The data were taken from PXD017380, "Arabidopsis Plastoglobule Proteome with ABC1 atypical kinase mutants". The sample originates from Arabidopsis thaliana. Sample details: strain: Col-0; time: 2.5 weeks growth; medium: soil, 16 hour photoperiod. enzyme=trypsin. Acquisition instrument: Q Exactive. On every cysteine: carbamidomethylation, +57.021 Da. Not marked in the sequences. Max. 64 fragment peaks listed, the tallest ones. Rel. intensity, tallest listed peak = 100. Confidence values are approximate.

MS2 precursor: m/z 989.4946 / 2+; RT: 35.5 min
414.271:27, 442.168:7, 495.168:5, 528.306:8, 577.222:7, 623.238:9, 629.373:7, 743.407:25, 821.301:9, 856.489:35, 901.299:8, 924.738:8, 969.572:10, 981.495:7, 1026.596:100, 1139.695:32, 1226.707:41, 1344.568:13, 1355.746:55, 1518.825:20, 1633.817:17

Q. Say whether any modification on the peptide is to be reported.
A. No.

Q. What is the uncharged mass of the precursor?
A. 1976.975 Da = 2 × (m/z − 1.00728).

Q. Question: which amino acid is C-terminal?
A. Lysine (K).

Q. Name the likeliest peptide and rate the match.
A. AGESDYESLGIINTNPVAK (99%)

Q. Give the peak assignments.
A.
414.271: y(4)
495.168: ESDY internal
528.306: y(5)
623.238: b(6)
629.373: y(6)
743.407: y(7)
821.301: b(8)-H2O
856.489: y(8)
969.572: y(9)
1026.596: y(10)
1139.695: y(11)
1226.707: y(12)
1355.746: y(13)
1518.825: y(14)
1633.817: y(15)